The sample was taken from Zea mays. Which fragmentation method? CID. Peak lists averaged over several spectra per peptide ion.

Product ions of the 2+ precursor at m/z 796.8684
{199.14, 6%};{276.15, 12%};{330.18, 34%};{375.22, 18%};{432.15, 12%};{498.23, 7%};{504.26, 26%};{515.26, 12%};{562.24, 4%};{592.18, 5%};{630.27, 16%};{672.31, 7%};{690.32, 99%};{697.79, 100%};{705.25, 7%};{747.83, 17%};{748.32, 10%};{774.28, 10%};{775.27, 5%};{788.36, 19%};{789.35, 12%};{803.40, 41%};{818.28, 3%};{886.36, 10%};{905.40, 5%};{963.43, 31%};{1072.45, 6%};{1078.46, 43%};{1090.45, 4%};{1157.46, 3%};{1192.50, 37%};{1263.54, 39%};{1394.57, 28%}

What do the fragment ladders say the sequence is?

Taking the precursor at m/z 796.8684 with its charge of 2+, we get a neutral mass of 1591.722 Da.

The y ladder begins at 19.018 (water plus a proton) and is read from the C-terminus:
y2 276.15: +257.13 = perhaps A + W, or E + K, or R + T (order unknown)
y3 375.22: +99.07 = V
y4 504.26: +129.04 = E
y? 690.32: +186.06 = perhaps W, or A + D, or E + G (order unknown)
y? 803.40: +113.08 = L/I
y? 963.43: +160.03 = perhaps C + G (order unknown)
y? 1078.46: +115.03 = D
y? 1192.50: +114.04 = N
y? 1263.54: +71.04 = A
y? 1394.57: +131.03 = M
Last y -> MH+ (whole peptide): 198.16 = a gap that this step does not resolve

b ladder as read from the N-terminus, with a proton (1.007) as the base:
b2 199.14: +198.13 = a mass that would fit V + V
b3 330.18: +131.04 = M
b5 515.26: +185.08 = perhaps A + N, or G + Q (order unknown)

Together the steps give <gap 198.13>MAND<gap 160.03>L<gap 186.06>EV<gap 257.13>, with each open stretch written as its mass. Mass does not tell L from I, so L stands for either.

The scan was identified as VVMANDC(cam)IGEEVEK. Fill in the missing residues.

The gap of 198.13 is VV, calculated 198.137.
The gap of 160.03 is C(cam), calculated 160.031.
The gap of 186.06 is GE, calculated 186.064.
The gap of 257.13 is EK, calculated 257.138.
The whole peptide comes to 1591.722 Da, against 1591.722 measured.

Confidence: 0.99
Peaks accounted for:
199.14 → b2
276.15 → y2
330.18 → b3
375.22 → y3
432.15 → internal MAND
498.23 → b5-NH3
504.26 → y4
515.26 → b5
672.31 → y6-H2O
690.32 → y6
697.79 → y12^2+
803.40 → y7
886.36 → b8-NH3
963.43 → y8
1078.46 → y9
1192.50 → y10
1263.54 → y11
1394.57 → y12